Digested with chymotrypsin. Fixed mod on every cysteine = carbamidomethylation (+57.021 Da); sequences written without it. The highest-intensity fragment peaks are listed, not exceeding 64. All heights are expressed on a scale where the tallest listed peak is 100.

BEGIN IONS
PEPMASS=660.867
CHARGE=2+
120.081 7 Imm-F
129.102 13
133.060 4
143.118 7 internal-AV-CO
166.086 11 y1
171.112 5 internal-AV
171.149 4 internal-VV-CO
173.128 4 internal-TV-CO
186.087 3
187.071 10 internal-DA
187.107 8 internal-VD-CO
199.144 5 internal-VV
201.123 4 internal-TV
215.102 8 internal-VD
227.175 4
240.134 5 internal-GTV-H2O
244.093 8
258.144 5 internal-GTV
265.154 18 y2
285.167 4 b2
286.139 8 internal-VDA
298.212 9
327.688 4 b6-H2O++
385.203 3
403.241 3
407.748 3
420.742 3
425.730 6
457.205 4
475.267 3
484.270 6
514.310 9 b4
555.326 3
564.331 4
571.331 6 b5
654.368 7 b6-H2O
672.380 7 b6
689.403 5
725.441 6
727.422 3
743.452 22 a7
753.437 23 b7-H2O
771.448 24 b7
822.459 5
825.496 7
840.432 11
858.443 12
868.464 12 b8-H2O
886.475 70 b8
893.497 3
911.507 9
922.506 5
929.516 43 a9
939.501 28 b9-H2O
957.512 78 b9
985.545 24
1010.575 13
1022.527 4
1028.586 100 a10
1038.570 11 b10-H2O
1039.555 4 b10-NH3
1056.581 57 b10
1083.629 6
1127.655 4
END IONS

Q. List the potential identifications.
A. RQTKGTVDAVVF
Estimated confidence: 0.99

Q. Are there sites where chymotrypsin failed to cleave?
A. No site was missed.